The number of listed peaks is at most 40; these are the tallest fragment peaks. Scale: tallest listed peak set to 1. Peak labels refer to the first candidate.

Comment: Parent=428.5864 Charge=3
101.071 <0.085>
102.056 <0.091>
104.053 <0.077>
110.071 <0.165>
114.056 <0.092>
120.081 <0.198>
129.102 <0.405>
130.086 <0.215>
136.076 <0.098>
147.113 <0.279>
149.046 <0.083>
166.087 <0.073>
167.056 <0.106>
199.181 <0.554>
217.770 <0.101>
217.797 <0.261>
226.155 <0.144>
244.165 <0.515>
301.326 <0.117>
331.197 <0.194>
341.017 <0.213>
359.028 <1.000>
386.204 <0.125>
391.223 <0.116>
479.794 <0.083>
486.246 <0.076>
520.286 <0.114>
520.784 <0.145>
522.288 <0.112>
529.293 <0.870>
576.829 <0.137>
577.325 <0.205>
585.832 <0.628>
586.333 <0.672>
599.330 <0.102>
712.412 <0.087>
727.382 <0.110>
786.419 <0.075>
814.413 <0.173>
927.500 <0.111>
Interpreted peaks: 101.07 immonium Q; 129.10 y1-H2O; 130.09 y1-NH3; 147.11 y1; 199.18 a2; 226.16 y2-H2O; 244.17 y2; 331.20 y3; 486.25 int. SRQN; 520.29 y9-H2O^2; 520.78 y9-H2O^2 M+1; 529.29 y9^2; 576.83 y10-H2O^2; 577.33 y10-NH3^2; 585.83 y10^2; 586.33 y10^2 M+1; 712.41 b6
Ranking: {"LLSRQNLQSPK": 0.99}
Chemical formula: C55H98N18O17
Precursor error: +1.3 ppm
Explained intensity: 59%
Bonds covered: 6 of 10
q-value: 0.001
From protein: Nitric oxide synthase 1 (Nos1, Q9Z0J4)
Location: 997-1007
Organism: Mus musculus
Neutral mass: 1282.737 Da
Order not shown by the fragments: S3-N6, L7-Q8

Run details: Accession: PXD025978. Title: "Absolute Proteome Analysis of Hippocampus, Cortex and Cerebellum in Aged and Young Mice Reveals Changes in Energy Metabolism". The sample analysed here came from Mus musculus. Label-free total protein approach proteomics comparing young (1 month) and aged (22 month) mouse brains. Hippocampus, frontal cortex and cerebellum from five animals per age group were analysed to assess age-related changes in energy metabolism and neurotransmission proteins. Sample conditions: strain: C57BL/10J; extract: SDS lysate, MED FASP LysC and trypsin digest. Protease for the digest: trypsin. Instrument: Q Exactive HF, HCD.